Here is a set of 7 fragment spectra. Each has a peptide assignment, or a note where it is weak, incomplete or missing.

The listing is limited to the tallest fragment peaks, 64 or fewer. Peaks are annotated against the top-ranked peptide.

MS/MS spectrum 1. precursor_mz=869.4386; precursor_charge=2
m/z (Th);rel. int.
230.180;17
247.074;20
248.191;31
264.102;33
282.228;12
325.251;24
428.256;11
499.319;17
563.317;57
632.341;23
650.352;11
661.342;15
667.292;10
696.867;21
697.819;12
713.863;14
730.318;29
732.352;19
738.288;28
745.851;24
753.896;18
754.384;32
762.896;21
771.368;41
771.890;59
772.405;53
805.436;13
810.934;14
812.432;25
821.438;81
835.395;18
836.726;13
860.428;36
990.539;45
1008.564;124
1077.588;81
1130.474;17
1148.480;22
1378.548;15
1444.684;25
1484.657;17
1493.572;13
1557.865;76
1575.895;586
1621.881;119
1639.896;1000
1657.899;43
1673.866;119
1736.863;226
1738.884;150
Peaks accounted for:
  248.19 y2
  563.32 y5
  730.32 y6
  325.25 b2
  1008.56 b9
  745.85 b13++
  230.18 y2-H2O
  499.32 y5-CH4SO
  632.34 y6-H3PO4
  1077.59 b10-H3PO4
  661.34 b12-H3PO4++
  696.87 b13-H3PO4++
  860.43 precursor-H2O++
Best match: R(+6.02)R(+6.02)PSALEADS(+79.97)PM(+15.99)APK(+4.03)
Chance of being right: 0.90
Mods: a heavy SILAC label on R1, a heavy SILAC label on R2, phosphorylation on S10, oxidation on M12 and a SILAC label on K15; Precursor error: +0.3 ppm; Backbone bonds with an ion: 4 of 14; Protein: Kinesin-like protein KIF18B (KIF18B, Q86Y91); Location: 630-644

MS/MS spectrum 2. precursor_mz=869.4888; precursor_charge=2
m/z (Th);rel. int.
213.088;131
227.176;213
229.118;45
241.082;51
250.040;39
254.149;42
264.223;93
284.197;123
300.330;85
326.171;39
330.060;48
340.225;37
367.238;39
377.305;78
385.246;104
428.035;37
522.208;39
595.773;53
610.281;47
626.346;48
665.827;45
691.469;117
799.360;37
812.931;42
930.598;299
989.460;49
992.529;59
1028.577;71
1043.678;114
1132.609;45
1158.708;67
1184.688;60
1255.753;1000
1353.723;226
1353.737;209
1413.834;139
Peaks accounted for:
  264.22 y2
  377.31 y3
  691.47 y6
  1028.58 y9
  1353.74 y12
  227.18 b2
  284.20 b3
  385.25 b4
  930.60 y9-H3PO4
  1043.68 y10-H3PO4
  1158.71 y11-H3PO4
  1255.75 y12-H3PO4
  1413.83 y14-H3PO4
  367.24 b4-H2O
  213.09 internal-PD
  229.12 internal-DI
  326.17 internal-PDI
Best match: LLGTPDIGS(+79.97)ISNLLIK(+4.03)
Chance of being right: 0.95
Runners-up: LLGTPDIGSIS(+79.97)NLLIK(+4.03) (prob. 0.05)
Same sequence; the site is what is uncertain.
Mods: phosphorylation on S9 and a SILAC label on K16; Precursor error: +0.2 ppm; Backbone bonds with an ion: 7 of 15; Protein: Histone-lysine N-methyltransferase 2A (KMT2A, Q03164); Location: 3369-3384

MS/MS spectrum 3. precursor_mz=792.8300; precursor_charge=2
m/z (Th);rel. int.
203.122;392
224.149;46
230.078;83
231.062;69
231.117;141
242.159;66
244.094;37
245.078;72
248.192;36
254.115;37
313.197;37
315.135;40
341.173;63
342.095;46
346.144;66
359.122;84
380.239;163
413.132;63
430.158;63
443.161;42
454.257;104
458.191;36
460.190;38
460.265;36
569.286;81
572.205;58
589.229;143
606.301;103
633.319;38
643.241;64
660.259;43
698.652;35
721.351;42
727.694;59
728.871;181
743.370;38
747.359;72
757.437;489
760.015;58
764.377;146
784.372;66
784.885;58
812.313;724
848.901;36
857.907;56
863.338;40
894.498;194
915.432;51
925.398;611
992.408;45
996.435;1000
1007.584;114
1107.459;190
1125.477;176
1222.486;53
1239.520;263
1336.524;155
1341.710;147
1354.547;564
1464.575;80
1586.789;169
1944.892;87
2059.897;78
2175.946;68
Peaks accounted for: none made
Best match: none found

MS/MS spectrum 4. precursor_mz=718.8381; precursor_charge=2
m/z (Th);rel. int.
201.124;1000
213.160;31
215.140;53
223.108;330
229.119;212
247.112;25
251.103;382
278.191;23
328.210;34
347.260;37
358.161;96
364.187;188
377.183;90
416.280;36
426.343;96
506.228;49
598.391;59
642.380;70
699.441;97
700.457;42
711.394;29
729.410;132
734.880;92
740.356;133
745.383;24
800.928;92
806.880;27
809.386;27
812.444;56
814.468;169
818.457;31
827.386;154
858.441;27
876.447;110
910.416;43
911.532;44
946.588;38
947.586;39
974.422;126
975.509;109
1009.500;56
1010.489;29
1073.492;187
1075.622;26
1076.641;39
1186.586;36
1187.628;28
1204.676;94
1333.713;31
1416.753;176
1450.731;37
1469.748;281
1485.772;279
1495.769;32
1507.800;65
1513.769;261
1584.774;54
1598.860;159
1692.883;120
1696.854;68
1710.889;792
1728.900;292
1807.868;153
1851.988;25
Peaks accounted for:
  347.26 y3
  740.36 y6
  827.39 y7
  974.42 y8
  1073.49 y9
  1186.59 y10
  251.10 b2
  364.19 b3
  416.28 y4-H3PO4
  642.38 y6-H3PO4
  729.41 y7-H3PO4
  876.45 y8-H3PO4
  975.51 y9-H3PO4
  1009.50 y9-CH4SO
  223.11 a2
Best match: SYIVM(+15.99)SPES(+79.97)PVK(+4.03)
Chance of being right: 0.99
Mods: oxidation on M5, phosphorylation on S9 and a SILAC label on K12; Precursor error: +0.6 ppm; Backbone bonds with an ion: 6 of 11; Protein: Zinc finger and BTB domain-containing protein 44 (ZBTB44, Q8NCP5); Location: 186-197

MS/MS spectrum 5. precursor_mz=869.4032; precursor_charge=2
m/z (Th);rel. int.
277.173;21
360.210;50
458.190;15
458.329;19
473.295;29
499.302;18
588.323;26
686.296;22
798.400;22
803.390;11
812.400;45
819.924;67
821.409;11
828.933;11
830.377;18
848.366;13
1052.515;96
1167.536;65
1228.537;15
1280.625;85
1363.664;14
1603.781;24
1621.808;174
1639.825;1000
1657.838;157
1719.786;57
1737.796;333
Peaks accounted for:
  1052.52 y9
  1167.54 y10
  1280.63 y11
  277.17 b2
  458.19 b3
  686.30 b5
  1363.66 y12-H3PO4
  360.21 b3-H3PO4
  473.30 b4-H3PO4
  588.32 b5-H3PO4
  1737.80 precursor
Best match: R(+6.02)NT(+79.97)IDSTSSFSQFR(+6.02)
Chance of being right: 0.90
Mods: a heavy SILAC label on R1, phosphorylation on T3 and a heavy SILAC label on R14; Precursor error: -0.2 ppm; Backbone bonds with an ion: 4 of 13; Protein: CDK5 and ABL1 enzyme substrate 1 (CABLES1, Q8TDN4); Location: 413-426

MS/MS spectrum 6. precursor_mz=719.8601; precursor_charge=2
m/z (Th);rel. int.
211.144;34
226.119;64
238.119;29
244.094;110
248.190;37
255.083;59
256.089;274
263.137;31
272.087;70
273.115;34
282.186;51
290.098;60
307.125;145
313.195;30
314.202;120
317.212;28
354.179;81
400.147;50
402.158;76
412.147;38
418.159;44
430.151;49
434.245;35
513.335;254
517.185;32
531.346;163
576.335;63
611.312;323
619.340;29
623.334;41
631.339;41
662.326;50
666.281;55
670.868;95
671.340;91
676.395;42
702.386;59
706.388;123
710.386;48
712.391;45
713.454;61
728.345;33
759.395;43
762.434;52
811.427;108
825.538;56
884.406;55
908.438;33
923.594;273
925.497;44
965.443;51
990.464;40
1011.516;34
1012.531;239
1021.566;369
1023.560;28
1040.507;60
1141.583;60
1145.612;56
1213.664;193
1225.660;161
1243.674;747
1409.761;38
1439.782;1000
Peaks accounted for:
  248.19 y2
  611.31 y5
  710.39 y6
  811.43 y7
  1021.57 y9
  290.10 b3
  418.16 b4
  317.21 y3-H3PO4
  513.34 y5-H3PO4
  713.45 y7-H3PO4
  923.59 y9-H3PO4
  272.09 b3-H2O
  400.15 b4-H2O
  908.44 b9-NH3
  670.87 precursor-H3PO4++
Best match: SSDQPLTVPVS(+79.97)PK(+4.03)
Chance of being right: 0.98
Mods: phosphorylation on S11 and a SILAC label on K13; Precursor error: +0.1 ppm; Backbone bonds with an ion: 6 of 12; Protein: Targeting protein for Xklp2 (TPX2, Q9ULW0); Location: 728-740

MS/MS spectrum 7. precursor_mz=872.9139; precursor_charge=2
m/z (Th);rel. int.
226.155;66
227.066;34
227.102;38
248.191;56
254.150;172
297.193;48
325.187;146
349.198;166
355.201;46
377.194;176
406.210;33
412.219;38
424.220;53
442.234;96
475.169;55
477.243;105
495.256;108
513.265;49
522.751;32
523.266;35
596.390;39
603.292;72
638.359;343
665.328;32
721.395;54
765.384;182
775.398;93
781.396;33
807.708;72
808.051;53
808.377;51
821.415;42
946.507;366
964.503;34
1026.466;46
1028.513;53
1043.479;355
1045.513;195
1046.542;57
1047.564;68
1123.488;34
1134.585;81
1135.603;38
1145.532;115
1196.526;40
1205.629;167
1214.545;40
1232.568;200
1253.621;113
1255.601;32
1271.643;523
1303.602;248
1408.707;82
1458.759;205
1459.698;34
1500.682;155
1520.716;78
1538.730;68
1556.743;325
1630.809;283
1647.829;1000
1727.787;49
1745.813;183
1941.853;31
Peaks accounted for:
  355.20 y3
  638.36 y6
  522.75 y9++
  1145.53 y10
  1232.57 y11
  1459.70 y14
  1556.74 y15
  442.23 b5
  513.27 b6
  1303.60 b13
  721.40 y7-H3PO4
  946.51 y9-H3PO4
  1026.47 y9-H2O
  1047.56 y10-H3PO4
  1134.59 y11-H3PO4
  1214.55 y11-H2O
  1458.76 y15-H3PO4
  1538.73 y15-H2O
  424.22 b5-H2O
  495.26 b6-H2O
  1205.63 b13-H3PO4
  254.15 internal-PGV
  325.19 internal-PGVA
  412.22 internal-PGVAS
Best match: STPGVASTPQT(+79.97)PVSSSR(+6.02)
Chance of being right: 0.98
Mods: phosphorylation on T11 and a heavy SILAC label on R17; Precursor error: -0.2 ppm; Backbone bonds with an ion: 9 of 16; Protein: Myb/SANT-like DNA-binding domain-containing protein 7 (MSANTD7, A0A1W2PQ72); Location: 233-249

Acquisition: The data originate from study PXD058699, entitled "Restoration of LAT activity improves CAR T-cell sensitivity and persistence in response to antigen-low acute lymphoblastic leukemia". Taxonomy: Homo sapiens. The protease here was trypsin. Acquisition instrument: Q Exactive HF-X. Processing: isotope clusters collapsed and converted to charge 1; other peaks left as measured.